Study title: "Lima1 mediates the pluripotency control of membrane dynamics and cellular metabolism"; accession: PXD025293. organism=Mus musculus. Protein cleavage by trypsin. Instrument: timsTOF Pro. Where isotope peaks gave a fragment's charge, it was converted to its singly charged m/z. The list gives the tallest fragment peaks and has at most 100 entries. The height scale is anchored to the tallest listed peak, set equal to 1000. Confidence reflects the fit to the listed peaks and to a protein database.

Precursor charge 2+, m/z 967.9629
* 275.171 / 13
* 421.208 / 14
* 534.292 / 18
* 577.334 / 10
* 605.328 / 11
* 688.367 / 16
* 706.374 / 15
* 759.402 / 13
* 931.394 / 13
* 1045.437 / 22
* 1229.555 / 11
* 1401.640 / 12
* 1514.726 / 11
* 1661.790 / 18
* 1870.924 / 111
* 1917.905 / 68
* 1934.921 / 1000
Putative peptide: SSVFLATALNHM(ox)EQDQK
Certainty: 0.90
Formula: C82H131N23O29S
Calculated mass: 1933.9204 Da
Bond coverage: 8 of 16
Neutral mass: 1933.911 Da
Ions assigned: 1934.921 p; 1045.437 y8; 1661.790 y14; 534.292 b5; 688.367 b7-18; 706.374 b7; 421.208 b4; 759.402 b8-18; 275.171 y2; 931.394 y7; 1401.640 y12; 1229.555 y10; 605.328 b6; 1514.726 y13; 577.334 a6